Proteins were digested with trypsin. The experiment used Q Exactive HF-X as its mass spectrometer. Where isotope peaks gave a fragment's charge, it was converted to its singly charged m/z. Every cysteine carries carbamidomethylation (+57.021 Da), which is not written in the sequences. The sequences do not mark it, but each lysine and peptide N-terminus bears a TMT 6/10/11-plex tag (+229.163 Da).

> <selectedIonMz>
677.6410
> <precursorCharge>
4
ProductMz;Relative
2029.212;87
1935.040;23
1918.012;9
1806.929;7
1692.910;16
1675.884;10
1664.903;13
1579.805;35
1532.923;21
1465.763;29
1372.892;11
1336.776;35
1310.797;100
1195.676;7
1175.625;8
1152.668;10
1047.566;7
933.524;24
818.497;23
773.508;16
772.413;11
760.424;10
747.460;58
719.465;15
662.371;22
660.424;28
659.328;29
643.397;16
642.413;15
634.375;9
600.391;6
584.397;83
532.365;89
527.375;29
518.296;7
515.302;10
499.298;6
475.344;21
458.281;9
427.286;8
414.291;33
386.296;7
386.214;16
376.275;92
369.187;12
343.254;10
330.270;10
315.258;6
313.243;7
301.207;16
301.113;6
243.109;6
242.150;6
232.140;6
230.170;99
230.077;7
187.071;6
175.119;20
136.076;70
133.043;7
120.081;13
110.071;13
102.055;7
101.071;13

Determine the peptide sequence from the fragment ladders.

The precursor appears at m/z 677.6410 with charge 4+; its neutral mass is 2706.535 Da.

y ions read from the C-terminal end; the starting point is water plus a proton (19.018):
y1 376.275: +357.257 = K(+229.16)
y2 475.344: +99.069 = V
y3 532.365: +57.021 = G
y4 660.424: +128.059 = Q
y5 773.508: +113.084 = L/I
y? 1372.892: +599.384 = a gap, not read here
y? 1532.923: +160.031 = C(+57.02)
MH+ minus the last y ion: 1174.62 = a gap, not read here

With a proton (1.007) as the starting point, the b ladder from the N-terminus reads:
b1 301.207: +300.200 = A with the terminal +229.16
b2 414.291: +113.084 = L/I
b3 527.375: +113.084 = L/I
b4 584.397: +57.022 = G
b5 747.460: +163.063 = Y
b6 818.497: +71.037 = A
b7 933.524: +115.027 = D
b8 1047.566: +114.042 = N
b9 1175.625: +128.059 = Q
b11 1692.910: +517.285 = tentatively C(+57.02) + K(+229.16), order unknown
b13 1935.040: +242.130 = tentatively E + L/I, order unknown

From b 1692.910, y 1372.892 and the neutral mass: 357.25 = K(+229.16)

The steps fix ALLGYADNQCK{242.130}LQGVK, where a mass stands for residues that they leave open. Mass does not tell L from I, so L stands for either.

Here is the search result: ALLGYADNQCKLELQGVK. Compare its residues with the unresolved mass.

- LE: calculated 242.127, observed 242.130
The whole peptide comes to 2706.535 Da, against 2706.535 measured.

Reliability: firm
Fragment matches:
101.071  imm. Q
102.055  imm. E
133.043  imm. C(cam)
136.076  imm. Y
187.071  internal AD
230.077  internal DN
230.170  intact tag
242.150  internal LQ
243.109  internal NQ
301.113  internal ADN
301.207  b1
376.275  y1
386.296  a2
414.291  b2
475.344  y2
518.296  internal CK
527.375  b3
532.365  y3
584.397  b4
600.391  internal KLE
642.413  y4-H2O
643.397  y4-NH3
660.424  y4
719.465  a5
747.460  b5
760.424  internal CKLE
773.508  y5
818.497  b6
933.524  b7
1047.566  b8
1175.625  b9
1372.892  y8
1532.923  y9
1675.884  b11-NH3
1692.910  b11
1918.012  b13-NH3
1935.040  b13